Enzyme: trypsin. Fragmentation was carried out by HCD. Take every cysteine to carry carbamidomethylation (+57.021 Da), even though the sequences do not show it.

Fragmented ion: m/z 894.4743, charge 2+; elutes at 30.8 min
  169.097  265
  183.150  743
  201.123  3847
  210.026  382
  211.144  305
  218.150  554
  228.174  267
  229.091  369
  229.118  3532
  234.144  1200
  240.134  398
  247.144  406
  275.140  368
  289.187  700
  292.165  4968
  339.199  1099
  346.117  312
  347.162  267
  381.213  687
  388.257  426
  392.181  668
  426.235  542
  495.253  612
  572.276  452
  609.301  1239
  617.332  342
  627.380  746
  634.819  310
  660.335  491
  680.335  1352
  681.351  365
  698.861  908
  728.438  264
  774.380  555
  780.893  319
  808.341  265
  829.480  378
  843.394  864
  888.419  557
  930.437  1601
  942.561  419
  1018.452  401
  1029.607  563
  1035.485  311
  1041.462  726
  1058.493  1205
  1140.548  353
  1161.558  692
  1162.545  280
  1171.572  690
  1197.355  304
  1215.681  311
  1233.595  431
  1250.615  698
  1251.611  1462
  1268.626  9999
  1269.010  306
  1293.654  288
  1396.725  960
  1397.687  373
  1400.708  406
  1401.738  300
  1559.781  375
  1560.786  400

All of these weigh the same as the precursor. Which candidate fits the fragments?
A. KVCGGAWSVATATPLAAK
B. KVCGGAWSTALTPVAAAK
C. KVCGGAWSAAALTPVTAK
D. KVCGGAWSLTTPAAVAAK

Choice D (KVCGGAWSLTTPAAVAAK). Count of matched b and y ions: 8 for A, 8 for B, 7 for C and 14 for D.

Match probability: 0.99
Matched peaks: 201.123 y2-NH3; 211.144 b2-NH3; 218.150 y2; 228.174 b2; 289.187 y3; 388.257 y4; 572.276 b11-H2O++; 627.380 y7; 728.438 y8; 780.893 y16++; 829.480 y9; 942.561 y10; 1029.607 y11; 1161.558 b11; 1215.681 y12; 1400.708 b14; 1560.786 y16
Likely co-fragmented peptide: DIYKPIQSYANNFSK, charge 2, m/z 894.45; its peaks: 229.118 b2; 234.144 y2; 381.213 y3; 392.181 b3; 609.301 y5; 617.332 b5; 680.335 y6; 930.437 y8; 1058.493 y9; 1171.572 y10; 1268.626 y11; 1293.654 b11; 1396.725 y12; 1559.781 y13